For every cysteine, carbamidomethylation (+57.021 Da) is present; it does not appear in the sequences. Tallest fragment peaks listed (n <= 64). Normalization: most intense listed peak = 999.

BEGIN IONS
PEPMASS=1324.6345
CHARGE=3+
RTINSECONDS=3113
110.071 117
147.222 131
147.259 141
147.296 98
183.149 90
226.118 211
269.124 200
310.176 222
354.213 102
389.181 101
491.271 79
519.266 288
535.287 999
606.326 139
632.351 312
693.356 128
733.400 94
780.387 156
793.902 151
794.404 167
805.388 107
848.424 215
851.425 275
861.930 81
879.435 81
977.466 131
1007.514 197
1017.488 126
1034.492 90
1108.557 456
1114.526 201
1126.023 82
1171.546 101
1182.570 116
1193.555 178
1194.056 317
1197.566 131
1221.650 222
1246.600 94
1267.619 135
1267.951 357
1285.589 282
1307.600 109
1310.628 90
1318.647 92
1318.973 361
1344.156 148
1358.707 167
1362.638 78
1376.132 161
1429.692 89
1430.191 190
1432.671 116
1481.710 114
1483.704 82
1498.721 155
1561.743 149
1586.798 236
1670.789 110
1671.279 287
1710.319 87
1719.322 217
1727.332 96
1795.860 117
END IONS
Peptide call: GNPIHLTDEHGNPVQLTDEFGNPMHITGVASSAPQYK - confident
Mass error: -2.3 ppm; Explained intensity: 82%; Bond coverage: 28 of 36; Stretches of unproven order: G1-N2, P13-V14, T17-D18, G21-N22, P23-M24, G28-V29, P34-Q35, Y36-K37
Assigned peaks:
- 310.176: y(2) +YK
- 535.287: y(4) +PQ
- 606.326: y(5) +A
- 693.356: y(6) +S
- 780.387: y(7) +S
- 851.425: y(8) +A
- 1007.514: y(10) +GV
- 1108.557: y(11) +T
- 1221.650: y(12) +I
- 1358.707: y(13) +H
- 1586.798: y(15) +PM
- 793.902: y(15)(2+)
- 879.435: y(17)(2+) +GN
- 1017.488: y(19)(2+) +EF
- 1344.156: y(25)(2+)
- 1429.692: y(27)(2+) +GN
- 1670.789: y(31)(2+)
- 1727.332: y(32)(2+) +L
- 1795.860: y(33)(2+) +H
- 1267.619: y(35)(3+) +PI
- 269.124: b(3) +GNP
- 519.266: b(5) +IH
- 632.351: b(6) +L
- 733.400: b(7) +T
- 848.424: b(8) +D
- 977.466: b(9) +E
- 1114.526: b(10) +H
- 1171.546: b(11) +G
- 1285.589: b(12) +N
- 1481.710: b(14) +PV
- 805.388: b(15)(2+) +Q
- 861.930: b(16)(2+) +L
- 1034.492: b(19)(2+) +TDE
- 1193.555: b(22)(2+) +FGN
- 1307.600: b(24)(2+) +PM
- 1376.132: b(25)(2+) +H
- 1432.671: b(26)(2+) +I
- 1719.322: b(33)(2+)
- 1710.319: b(33)-H2O(2+)
- 491.271: a(5)
- 226.118: int PQ
- 389.181: int PQY
- 110.071: imm H
- 794.404: y(15)(2+) M+1
- 1194.056: b(22)(2+) M+1
- 1267.951: y(35)(3+) M+1
- 1430.191: y(27)(2+) M+1
- 1671.279: y(31)(2+) M+1

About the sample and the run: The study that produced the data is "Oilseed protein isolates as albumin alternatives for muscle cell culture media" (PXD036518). Experimental condition: organism: Brassica napus; material: rapeseed protein isolate; extract: alkaline extraction, acid precipitation, soluble at pH 7.2, ultrafiltration 3 kDa. Protein cleavage by trypsin. The instrument was Orbitrap Exploris 480, and the fragmentation method was HCD.